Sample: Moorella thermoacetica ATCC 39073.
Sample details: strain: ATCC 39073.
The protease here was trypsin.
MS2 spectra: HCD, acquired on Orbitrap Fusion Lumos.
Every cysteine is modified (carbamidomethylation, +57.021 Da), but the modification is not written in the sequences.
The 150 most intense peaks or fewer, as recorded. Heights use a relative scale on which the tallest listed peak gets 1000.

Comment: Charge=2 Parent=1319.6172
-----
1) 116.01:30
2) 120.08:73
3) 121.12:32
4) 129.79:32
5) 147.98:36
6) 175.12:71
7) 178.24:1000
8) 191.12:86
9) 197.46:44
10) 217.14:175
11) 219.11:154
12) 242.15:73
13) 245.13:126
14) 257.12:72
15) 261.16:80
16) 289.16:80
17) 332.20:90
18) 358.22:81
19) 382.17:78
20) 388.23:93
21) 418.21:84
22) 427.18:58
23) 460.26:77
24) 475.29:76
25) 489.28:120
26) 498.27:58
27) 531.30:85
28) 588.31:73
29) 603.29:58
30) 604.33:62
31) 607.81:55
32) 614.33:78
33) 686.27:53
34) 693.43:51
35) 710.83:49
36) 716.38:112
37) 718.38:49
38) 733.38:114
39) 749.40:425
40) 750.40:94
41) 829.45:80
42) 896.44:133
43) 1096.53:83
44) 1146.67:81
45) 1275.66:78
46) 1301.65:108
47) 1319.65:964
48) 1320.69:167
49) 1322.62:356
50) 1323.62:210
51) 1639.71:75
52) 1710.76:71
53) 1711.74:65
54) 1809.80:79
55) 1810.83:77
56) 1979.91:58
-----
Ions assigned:
y2 +NK 261.16
y4 +TL 475.29
y5 +E 604.33
y6 +E 733.38
y7 +Y 896.44
y9 +AE 1096.53
y11 +PE 1322.62
y14 +DSD 1639.71
y15 +A 1710.76
y16 +V 1809.80
y18 +GI 1979.91
b2 +AF 219.11
b3 +I 332.20
b4 +Q 460.26
b5 +A 531.30
b6 +G 588.31
b8 +AG 716.38
b9 +I 829.45
a2 191.12
internal AGI 242.15
internal QAG 257.12
internal PEAE 427.18
imm F 120.08
y11 isotope 1323.62
Possible identities:
- AFIQAGAGIVADSDPEAEYEETLNK (90%)
Modified residues: none
Molecular formula: C115H176N28O43
Calculated mass: 2637.2446 Da
Intensity explained: 35%
Bonds covered: 17 of 24
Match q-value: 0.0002
Neutral mass: 2637.220 Da
Residues whose order the peaks leave open: A1-F2, D12-D14, P15-E16, A17-E18, T22-L23, N24-K25